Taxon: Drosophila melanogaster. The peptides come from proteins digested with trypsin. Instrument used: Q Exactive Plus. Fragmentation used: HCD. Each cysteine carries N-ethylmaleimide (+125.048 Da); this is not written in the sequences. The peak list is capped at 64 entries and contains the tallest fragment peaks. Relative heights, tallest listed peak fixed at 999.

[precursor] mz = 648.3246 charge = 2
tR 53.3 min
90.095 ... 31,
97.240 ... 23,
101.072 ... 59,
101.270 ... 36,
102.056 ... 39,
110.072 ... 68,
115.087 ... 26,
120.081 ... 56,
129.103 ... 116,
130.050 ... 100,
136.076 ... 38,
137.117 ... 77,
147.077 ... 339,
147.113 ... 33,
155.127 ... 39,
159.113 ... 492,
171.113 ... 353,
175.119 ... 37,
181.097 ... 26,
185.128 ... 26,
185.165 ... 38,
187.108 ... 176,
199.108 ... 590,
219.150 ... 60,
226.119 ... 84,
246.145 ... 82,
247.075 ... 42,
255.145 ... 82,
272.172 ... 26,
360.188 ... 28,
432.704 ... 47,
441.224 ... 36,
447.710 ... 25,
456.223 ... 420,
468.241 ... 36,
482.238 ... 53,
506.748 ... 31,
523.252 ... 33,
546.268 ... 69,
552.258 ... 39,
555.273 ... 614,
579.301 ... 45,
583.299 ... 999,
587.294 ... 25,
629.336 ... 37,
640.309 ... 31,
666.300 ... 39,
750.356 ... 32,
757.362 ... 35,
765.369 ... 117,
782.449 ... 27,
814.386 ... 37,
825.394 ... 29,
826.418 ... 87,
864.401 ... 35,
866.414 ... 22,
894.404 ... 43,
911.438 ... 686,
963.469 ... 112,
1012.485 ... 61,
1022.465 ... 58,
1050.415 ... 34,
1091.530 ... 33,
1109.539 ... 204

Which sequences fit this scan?
SVPTPGPHYNVQ
Confidence in the match: secure, 99%
Lower-ranked matches: none close

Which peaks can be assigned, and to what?
Q immonium 101.072; H immonium 110.072; y1-NH3 130.050; Y immonium 136.076; y1 147.077; a2 159.113; PT-CO internal 171.113; PT-H2O internal 181.097; b2 187.108; PT internal 199.108; y2 246.145; y3 360.188; y8-NH3 2+ 447.710; y8 2+ 456.223; y9 2+ 506.748; y4 523.252; y10-H2O 2+ 546.268; PGPHY internal 552.258; y10 2+ 555.273; PTPGPH internal 587.294; PGPHYN internal 666.300; y6 757.362; y7 814.386; y8-NH3 894.404; y8 911.438; y9 1012.485; y10-H2O 1091.530; y10 1109.539